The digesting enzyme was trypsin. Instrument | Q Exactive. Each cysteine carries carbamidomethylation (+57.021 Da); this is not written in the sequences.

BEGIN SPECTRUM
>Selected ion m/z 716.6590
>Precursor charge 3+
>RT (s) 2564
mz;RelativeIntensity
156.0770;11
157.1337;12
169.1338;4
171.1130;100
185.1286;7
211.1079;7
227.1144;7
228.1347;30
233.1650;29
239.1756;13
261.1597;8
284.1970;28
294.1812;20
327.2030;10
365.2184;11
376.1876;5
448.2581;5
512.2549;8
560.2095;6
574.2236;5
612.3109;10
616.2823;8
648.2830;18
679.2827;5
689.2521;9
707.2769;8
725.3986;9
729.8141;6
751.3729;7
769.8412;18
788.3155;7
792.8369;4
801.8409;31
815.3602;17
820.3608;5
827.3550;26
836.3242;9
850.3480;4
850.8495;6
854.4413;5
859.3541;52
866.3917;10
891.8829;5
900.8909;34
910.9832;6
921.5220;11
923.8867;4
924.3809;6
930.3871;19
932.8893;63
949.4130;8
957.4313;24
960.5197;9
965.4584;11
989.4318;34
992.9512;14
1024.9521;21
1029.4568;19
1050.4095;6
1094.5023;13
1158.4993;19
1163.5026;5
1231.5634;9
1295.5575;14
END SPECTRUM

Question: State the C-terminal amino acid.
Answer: Lysine (K).

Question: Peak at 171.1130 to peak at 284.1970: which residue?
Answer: The two peaks differ by 113.0840; this matches leucine or isoleucine (L/I), residue mass 113.0841.

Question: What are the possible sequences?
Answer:
1) VALFDGSYHEVDSSEM[+15.9949]AFK - 0.99

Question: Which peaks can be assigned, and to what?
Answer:
y2 294.1812
y3 365.2184
y4 512.2549
y7 815.3602
y8 930.3871
y9 1029.4568
y10 1158.4993
y11 1295.5575
y11^2 648.2830
y12^2 729.8141
y14^2 801.8409
y15^2 859.3541
y16^2 932.8893
y17^2 989.4318
y18^2 1024.9521
b2 171.1130
b3 284.1970
y4-CH4SO 448.2581
y7-CH4SO 751.3729
y8-CH4SO 866.3917
y9-CH4SO 965.4584
y10-CH4SO 1094.5023
y11-CH4SO 1231.5634
y11-CH4SO^2 616.2823
y14-CH4SO^2 769.8412
y14-H2O^2 792.8369
y15-CH4SO^2 827.3550
y15-H2O^2 850.3480
y16-CH4SO^2 900.8909
y16-H2O^2 923.8867
y16-NH3^2 924.3809
y17-CH4SO^2 957.4313
y18-CH4SO^2 992.9512
int AL-CO 157.1337
int AL 185.1286
int LF-CO 233.1650
int LF 261.1597
int LFD 376.1876
y15-H2O^2 isotope 850.8495

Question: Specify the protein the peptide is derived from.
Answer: Elongation factor G (fusA, Q7N9B2), residues 573 to 591.